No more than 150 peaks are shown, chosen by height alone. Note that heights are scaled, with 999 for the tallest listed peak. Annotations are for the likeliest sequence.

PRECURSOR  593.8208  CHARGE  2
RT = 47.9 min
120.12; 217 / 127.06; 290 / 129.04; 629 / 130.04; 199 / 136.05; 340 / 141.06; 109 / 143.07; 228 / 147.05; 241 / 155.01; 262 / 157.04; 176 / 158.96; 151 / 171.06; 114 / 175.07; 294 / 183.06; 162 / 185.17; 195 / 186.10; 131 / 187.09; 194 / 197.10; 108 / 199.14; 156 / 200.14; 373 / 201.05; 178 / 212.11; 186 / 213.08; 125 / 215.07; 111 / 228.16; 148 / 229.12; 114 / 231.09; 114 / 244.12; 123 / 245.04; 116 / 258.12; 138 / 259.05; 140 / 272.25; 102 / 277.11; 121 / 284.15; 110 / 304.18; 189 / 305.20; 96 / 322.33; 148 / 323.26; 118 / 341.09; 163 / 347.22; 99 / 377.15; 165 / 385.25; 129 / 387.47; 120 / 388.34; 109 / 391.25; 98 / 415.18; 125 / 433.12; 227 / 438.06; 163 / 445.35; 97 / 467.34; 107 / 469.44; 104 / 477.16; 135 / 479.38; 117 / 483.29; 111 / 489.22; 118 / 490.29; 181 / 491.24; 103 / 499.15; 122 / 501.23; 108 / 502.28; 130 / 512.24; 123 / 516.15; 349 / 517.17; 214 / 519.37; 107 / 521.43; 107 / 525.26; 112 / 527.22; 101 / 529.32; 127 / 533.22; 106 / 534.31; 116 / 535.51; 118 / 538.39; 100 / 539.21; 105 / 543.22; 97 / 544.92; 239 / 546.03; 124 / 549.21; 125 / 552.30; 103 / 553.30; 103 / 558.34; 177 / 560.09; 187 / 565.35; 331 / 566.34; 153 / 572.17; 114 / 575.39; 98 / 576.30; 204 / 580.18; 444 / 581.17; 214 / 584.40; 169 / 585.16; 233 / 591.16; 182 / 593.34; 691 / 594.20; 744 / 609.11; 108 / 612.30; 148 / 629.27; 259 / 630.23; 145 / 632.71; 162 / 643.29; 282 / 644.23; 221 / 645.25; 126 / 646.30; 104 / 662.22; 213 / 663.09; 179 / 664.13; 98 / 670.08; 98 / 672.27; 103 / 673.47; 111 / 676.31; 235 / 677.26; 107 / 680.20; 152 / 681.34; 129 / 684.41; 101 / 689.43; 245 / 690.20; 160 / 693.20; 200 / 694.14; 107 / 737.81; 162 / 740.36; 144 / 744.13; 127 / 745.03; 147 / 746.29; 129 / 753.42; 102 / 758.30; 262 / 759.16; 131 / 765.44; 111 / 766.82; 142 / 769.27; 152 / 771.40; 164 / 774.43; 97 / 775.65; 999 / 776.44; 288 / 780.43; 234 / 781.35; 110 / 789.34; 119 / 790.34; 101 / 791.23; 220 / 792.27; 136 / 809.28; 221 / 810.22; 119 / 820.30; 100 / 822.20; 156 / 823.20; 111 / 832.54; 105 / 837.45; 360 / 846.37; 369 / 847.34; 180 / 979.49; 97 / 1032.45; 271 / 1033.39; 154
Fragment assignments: y_1 at 147.05 | y_3 at 377.15 | y_4 at 490.29 | y_6 at 676.31 | y_7 at 789.34 | y_8 at 846.37 | y_10 at 1032.45 | y_11 2+ at 565.35 | b_2 at 155.01 | b_3 at 212.11 | b_4 at 341.09 | y_1-H2O at 129.04 | b_7-H2O at 580.18 | a_2 at 127.06 | b_7-H2O isotope at 581.17 | y_6 isotope at 677.26 | y_8 isotope at 847.34 | y_10 isotope at 1033.39
Putative IDs: {"GPGEGISVLTEK": "99%"}
Elemental formula: C51H87N13O19
Theoretical neutral mass: 1185.6241 Da
Error: +2.5 ppm
Matched intensity: 17%
Bond coverage: 9 of 11
Protein: Macro domain-containing protein (A0A913XVY8)
Position in protein: 175-186
Residues the ladder does not order: S7-V8, T10-E11

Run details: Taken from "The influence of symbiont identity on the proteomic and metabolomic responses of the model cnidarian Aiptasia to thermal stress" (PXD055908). The origin of the sample is Exaiptasia diaphana. The proteins underwent trypsin digestion. The fragmentation method was HCD, and the measurements were made on Orbitrap Fusion Lumos. MS2 resolution: low (0.5 m/z tolerance).